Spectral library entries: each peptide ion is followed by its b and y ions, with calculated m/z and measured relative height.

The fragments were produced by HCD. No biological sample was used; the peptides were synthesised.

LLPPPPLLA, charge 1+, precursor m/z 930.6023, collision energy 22
227.175	1	b2
324.228	1	b3
421.281	1	b4
510.329	2	y5
518.334	1	b5
607.381	5	y6
615.386	1	b6
704.434	100	y7
728.471	1	b7
817.518	1	y8
841.555	3	b8

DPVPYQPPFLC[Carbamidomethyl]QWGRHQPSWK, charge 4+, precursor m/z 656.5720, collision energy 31
147.113	13	y1
213.087	36	b2
312.155	28	b3
333.192	2	y2
409.208	6	b4
420.224	2	y3
517.277	23	y4
572.271	3	b5
591.302	9	y9^2+
609.635	14	y14^3+
641.986	36	y15^3+
645.336	4	y5
655.331	4	y10^2+
700.330	18	b6
735.346	18	y11^2+
735.355	18	b18^3+
771.378	15	y18^3+
782.394	6	y6
791.888	17	y12^2+
865.423	16	y13^2+
913.949	36	y14^2+
962.475	100	y15^2+
1026.505	8	y16^2+

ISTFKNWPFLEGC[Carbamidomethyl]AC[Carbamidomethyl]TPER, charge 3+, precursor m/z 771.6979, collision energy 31
175.119	17	y1
201.123	19	b2
304.162	2	y2
401.214	40	y3
439.232	2	b7^2+
447.184	6	y7^2+
487.758	9	b8^2+
502.262	24	y4
561.293	7	b9^2+
577.334	2	b5
662.293	44	y5
682.356	2	b11^2+
691.377	9	b6
718.818	7	y12^2+
733.330	47	y6
877.457	27	b7
893.360	22	y7
932.927	4	y15^2+
950.382	100	y8
1006.461	3	y16^2+
1079.424	75	y9
1121.578	16	b9
1192.509	26	y10
1234.662	3	b10
1339.577	9	y11
1363.704	2	b11
1436.630	16	y12
1736.752	2	y14

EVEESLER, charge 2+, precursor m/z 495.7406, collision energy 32
175.119	26	y1
229.118	16	b2
252.642	4	y4^2+
304.162	35	y2
358.161	2	b3
381.685	1	y6^2+
417.246	23	y3
431.219	1	y7^2+
504.278	86	y4
633.320	67	y5
762.363	100	y6
861.431	4	y7

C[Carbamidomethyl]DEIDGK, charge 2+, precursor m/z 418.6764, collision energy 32
147.113	46	y1
204.134	100	y2
276.065	31	b2
319.161	68	y3
405.107	29	b3
432.245	27	y4
561.288	31	y5
676.315	33	y6

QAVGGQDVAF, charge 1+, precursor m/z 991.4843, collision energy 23
200.103	2	b2
237.123	1	y2
299.171	5	b3
336.192	1	y3
356.193	2	b4
413.214	11	b5
451.219	1	y4
541.273	20	b6
579.277	6	y5
636.299	7	y6
656.300	39	b7
693.320	33	y7
755.368	100	b8
792.389	32	y8
826.405	83	b9
863.426	3	y9